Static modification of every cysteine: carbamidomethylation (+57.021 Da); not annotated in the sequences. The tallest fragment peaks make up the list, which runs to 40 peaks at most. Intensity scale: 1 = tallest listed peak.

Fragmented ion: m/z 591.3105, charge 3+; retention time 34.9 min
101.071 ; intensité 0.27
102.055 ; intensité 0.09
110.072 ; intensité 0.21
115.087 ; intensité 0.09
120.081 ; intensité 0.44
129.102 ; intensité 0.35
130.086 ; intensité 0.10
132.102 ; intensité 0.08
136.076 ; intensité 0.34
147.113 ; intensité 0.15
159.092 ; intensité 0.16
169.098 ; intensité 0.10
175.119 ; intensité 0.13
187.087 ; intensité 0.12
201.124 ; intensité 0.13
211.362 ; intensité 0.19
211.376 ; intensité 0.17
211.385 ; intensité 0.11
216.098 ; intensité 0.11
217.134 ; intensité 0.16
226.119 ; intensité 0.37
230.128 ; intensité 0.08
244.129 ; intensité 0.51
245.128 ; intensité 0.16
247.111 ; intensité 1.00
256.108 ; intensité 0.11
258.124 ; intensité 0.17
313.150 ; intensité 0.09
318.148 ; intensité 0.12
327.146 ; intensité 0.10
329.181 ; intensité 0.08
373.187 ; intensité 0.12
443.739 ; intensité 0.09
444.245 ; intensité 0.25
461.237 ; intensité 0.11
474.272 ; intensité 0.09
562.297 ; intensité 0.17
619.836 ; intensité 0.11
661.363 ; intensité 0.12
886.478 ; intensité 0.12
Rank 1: AWLSQNVSPQVSAQTR [90%]
Mods: none
Chemical formula: C76H122N24O25
Monoisotopic mass: 1770.9013 Da
Cleavages seen: 5 of 15
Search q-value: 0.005
Residues whose order the peaks leave open: A1-W2, L3-S8, P9-Q10, S12-T15
Assignments:
101.071,Q immonium
159.092,W immonium
175.119,y1
230.128,a2
258.124,b2
443.739,y8^2
562.297,y5
661.363,y6
886.478,y8

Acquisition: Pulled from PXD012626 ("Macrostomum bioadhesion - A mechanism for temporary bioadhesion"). Organism(s): Macrostomum lignano. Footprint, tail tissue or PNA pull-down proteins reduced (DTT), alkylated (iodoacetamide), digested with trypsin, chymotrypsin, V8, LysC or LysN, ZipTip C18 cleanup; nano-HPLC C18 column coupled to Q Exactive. Sample details: strain: DV1. The sample was digested using trypsin. How were the spectra acquired? On Q Exactive, using HCD.